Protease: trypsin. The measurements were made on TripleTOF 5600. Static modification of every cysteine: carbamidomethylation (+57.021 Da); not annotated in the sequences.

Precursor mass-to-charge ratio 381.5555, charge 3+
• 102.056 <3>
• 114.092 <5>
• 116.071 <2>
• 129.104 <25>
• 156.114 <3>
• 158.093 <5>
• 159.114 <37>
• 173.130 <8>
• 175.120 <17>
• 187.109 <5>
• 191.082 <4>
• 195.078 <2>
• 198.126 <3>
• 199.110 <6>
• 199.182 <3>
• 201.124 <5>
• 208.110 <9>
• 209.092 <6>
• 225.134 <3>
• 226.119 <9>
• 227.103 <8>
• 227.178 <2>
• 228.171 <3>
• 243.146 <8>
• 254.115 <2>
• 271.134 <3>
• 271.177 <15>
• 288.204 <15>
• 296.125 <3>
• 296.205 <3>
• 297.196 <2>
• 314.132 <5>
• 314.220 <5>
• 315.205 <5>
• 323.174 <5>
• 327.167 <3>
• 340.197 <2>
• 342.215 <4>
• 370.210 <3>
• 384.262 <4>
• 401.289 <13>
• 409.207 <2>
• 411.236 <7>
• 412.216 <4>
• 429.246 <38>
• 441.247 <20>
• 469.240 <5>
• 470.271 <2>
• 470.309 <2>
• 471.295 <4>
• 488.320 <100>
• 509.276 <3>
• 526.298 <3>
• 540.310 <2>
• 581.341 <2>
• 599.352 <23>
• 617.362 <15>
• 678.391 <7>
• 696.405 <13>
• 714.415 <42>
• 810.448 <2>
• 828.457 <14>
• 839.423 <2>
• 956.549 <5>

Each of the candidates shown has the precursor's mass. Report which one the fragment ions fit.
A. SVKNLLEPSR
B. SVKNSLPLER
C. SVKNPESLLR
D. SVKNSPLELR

Pick C, SVKNPESLLR. Series b and y, matched ions: 7 for A, 7 for B, 12 for C and 8 for D.

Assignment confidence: 0.99
Fragment assignments: 102.056: immonium E; 158.093: y(1)-NH3; 159.114: a(2); 173.130: SL-CO internal; 175.120: y(1); 187.109: b(2); 199.110: PE-CO internal; 199.182: LL-CO internal; 201.124: SL internal; 209.092: PE-H2O internal; 227.103: PE internal; 227.178: LL internal; 228.171: VK internal; 243.146: KN internal; 271.177: y(2)-NH3; 288.204: y(2); 297.196: b(3)-H2O; 315.205: b(3); 340.197: KNP internal; 342.215: VKN internal; 384.262: y(3)-NH3; 401.289: y(3); 411.236: b(4)-H2O; 412.216: b(4)-NH3; 429.246: b(4); 469.240: KNPE internal; 470.271: y(8)-NH3(2+); 470.309: y(4)-H2O; 471.295: y(4)-NH3; 488.320: y(4); 509.276: b(5)-NH3; 526.298: b(5); 599.352: y(5)-H2O; 617.362: y(5); 696.405: y(6)-H2O; 714.415: y(6); 810.448: y(7)-H2O; 828.457: y(7); 956.549: y(8)